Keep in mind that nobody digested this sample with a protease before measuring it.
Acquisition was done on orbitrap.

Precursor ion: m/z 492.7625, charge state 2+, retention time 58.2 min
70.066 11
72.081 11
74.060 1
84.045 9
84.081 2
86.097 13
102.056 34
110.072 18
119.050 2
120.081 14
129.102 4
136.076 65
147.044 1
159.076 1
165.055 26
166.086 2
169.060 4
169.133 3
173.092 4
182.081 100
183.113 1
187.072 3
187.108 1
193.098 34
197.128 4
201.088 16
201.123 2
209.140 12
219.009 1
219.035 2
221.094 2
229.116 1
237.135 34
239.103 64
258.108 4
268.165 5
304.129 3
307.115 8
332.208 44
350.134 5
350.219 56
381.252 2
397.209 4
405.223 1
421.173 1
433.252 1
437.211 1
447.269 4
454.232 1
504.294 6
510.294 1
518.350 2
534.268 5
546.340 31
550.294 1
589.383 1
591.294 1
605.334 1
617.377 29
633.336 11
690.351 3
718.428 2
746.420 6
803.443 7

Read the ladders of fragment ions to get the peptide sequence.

The precursor at m/z 492.7625, charge 2+, has a neutral mass of 983.510 Da.

The b ions, taken from the N-terminus, build up from a proton (1.007):
b2 237.135: +236.128 = a gap consistent with H + V
b3 350.219: +113.084 = L/I
b4 447.269: +97.050 = P
b5 546.340: +99.071 = V
b6 617.377: +71.037 = A
b7 746.420: +129.043 = E
b8 803.443: +57.023 = G
Delta (MH+ - H2O - last b): 163.06 = Y

These steps get as far as [236.128 Da]LPVAEGY, leaving the gaps open. L = Leu or Ile.

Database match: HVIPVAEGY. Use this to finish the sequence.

HV accounts for the 236.128 gap (calc. 236.127).
Its calculated mass is 983.508 Da, and the precursor gives 983.510.

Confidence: firm, 99%
Peak assignments:
mz,ion
70.066,immonium P
72.081,immonium V
84.045,immonium E-H2O
86.097,immonium L/I
102.056,immonium E
110.072,immonium H
136.076,immonium Y
159.076,internal EG-CO
169.060,internal EG-H2O
169.133,internal PV-CO
173.092,internal AE-CO
182.081,y1
187.072,internal EG
197.128,internal PV
201.088,internal AE
209.140,a2
221.094,y2-H2O
237.135,b2
239.103,y2
258.108,internal AEG
268.165,internal PVA
332.208,b3-H2O
350.134,y3-H2O
350.219,b3
381.252,internal IPVA
397.209,internal PVAE
421.173,y4-H2O
447.269,b4
454.232,internal PVAEG
546.340,b5
589.383,a6
617.377,b6
718.428,a7
746.420,b7
803.443,b8